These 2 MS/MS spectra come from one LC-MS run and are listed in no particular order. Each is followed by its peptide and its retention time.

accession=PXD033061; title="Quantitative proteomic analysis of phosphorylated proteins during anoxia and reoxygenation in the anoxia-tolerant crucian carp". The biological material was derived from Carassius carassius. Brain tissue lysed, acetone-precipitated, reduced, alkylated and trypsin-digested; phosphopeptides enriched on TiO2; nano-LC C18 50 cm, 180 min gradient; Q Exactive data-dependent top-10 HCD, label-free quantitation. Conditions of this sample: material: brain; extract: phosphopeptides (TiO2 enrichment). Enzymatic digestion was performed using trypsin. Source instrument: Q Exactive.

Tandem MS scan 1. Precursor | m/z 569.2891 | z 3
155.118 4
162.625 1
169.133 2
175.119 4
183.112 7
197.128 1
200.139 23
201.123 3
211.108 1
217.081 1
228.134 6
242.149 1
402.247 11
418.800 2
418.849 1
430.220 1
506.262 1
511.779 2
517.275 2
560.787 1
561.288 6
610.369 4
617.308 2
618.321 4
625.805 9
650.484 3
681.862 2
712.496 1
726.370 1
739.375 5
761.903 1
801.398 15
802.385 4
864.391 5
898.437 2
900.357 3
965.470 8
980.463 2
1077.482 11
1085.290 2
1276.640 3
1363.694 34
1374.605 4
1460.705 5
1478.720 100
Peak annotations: 175.119 y1, 200.139 a2, 211.108 b2-NH3, 217.081 int. TN(+0.98), 228.134 b2, 402.247 y3, 517.275 y4, 561.288 y9 2+, 618.321 y5, 625.805 y10 2+, 965.470 y8, 1363.694 y11, 1460.705 y12-H2O, 1478.720 y12
Sequence: NLDIERPSYTN(+0.98)LNR - 95%
tR = 66.5 min

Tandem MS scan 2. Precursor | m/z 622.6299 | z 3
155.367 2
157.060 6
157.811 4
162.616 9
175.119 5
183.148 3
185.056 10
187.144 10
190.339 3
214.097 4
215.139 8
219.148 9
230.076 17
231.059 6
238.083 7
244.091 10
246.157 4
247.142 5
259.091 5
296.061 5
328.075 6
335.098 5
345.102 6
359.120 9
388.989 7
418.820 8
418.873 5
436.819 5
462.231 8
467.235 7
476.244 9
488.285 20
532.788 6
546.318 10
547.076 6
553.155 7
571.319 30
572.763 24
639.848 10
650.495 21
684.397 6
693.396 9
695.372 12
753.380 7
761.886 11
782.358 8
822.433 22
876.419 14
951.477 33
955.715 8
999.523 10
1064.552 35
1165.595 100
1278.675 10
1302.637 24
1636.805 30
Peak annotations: 187.144 int. IT-CO, 215.139 int. IT, 230.076 b2, 231.059 int. N(+0.98)D, 244.091 int. DQ, 259.091 int. EE, 328.075 b3-NH3, 345.102 b3, 359.120 int. DDQ, 467.235 y8-H2O 2+, 476.244 y8 2+, 532.788 y9 2+, 546.318 y5, 639.848 y11 2+, 693.396 y6, 695.372 y12-NH3 2+, 822.433 y7, 876.419 y15 2+, 951.477 y8, 1064.552 y9, 1165.595 y10, 1278.675 y11, 1636.805 y14
Sequence: NN(+0.98)DDQITLEEFKEAAK - 85% / N(+0.98)NDDQITLEEFKEAAK - 10%
tR = 89.8 min